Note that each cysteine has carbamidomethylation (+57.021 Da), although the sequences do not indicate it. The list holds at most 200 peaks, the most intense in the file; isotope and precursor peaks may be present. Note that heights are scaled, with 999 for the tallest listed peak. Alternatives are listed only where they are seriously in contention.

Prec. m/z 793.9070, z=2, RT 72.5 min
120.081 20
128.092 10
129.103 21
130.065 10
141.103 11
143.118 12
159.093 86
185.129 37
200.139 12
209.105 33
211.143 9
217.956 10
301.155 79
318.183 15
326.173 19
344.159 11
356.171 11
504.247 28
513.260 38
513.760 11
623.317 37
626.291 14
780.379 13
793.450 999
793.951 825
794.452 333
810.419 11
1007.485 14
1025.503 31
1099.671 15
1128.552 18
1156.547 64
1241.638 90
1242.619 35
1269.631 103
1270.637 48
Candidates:
* AGRPEDIANTMLWL (fairly confident)
Error: +4.5 ppm
Share of listed intensity explained: 19%
Backbone bonds with an ion: 5 of 13
Protein: Hypothetical 7-alpha-hydroxysteroid dehydrogenase (BruAb1_1605, Q57BQ6)
Position in protein: 224-237
Peak annotations:
* 159.093 = immonium W
* 185.129 = internal-IA
* 318.183 = y2
* 504.247 = b10-18^2
* 513.260 = b10^2
* 513.760 = b10^2 iso1
* 626.291 = b6
* 810.419 = b8
* 1007.485 = b10-18
* 1025.503 = b10
* 1128.552 = a11
* 1156.547 = b11
* 1241.638 = a12
* 1269.631 = b12
* 1270.637 = b12 iso1

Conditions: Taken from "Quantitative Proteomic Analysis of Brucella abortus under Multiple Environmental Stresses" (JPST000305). Source species: Brucella abortus. Conditions of this sample: strain: 104-M; material: cells. Digestion enzyme: trypsin. MS instrument: Q Exactive.